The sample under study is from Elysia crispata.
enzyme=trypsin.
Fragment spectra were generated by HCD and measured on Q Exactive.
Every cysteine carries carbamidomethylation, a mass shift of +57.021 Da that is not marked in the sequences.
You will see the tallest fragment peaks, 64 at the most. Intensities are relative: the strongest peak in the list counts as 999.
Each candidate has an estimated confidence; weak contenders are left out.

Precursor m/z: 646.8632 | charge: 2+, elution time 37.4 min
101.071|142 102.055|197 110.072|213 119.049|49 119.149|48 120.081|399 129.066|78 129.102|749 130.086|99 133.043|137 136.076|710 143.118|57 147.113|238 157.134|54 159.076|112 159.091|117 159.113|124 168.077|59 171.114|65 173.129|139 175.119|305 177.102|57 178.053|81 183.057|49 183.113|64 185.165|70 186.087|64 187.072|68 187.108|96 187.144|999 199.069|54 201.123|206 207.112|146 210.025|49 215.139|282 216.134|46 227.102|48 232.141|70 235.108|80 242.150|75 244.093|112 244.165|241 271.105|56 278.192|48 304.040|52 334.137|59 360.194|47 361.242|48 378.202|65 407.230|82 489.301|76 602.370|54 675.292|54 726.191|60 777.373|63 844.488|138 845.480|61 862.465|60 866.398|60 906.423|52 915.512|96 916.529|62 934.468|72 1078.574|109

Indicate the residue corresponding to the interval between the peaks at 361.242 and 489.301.
Observed difference: 128.059. Matching residue: glutamine (Q). Residue mass: 128.059.

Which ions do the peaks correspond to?
101.071 -> imm. Q; 129.102 -> y(1)-H2O; 130.086 -> y(1)-NH3; 136.076 -> imm. Y; 147.113 -> y(1); 187.144 -> a(2); 215.139 -> b(2); 360.194 -> b(3)-H2O; 361.242 -> y(3); 378.202 -> b(3); 489.301 -> y(4); 844.488 -> y(8); 915.512 -> y(9); 1078.574 -> y(10)

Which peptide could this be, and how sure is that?
TIYAGNAIQTLK - 99%

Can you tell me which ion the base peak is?
Ion a(2) is the peak at m/z 187.144: the first 2 residues (TI), charge 1+, minus CO.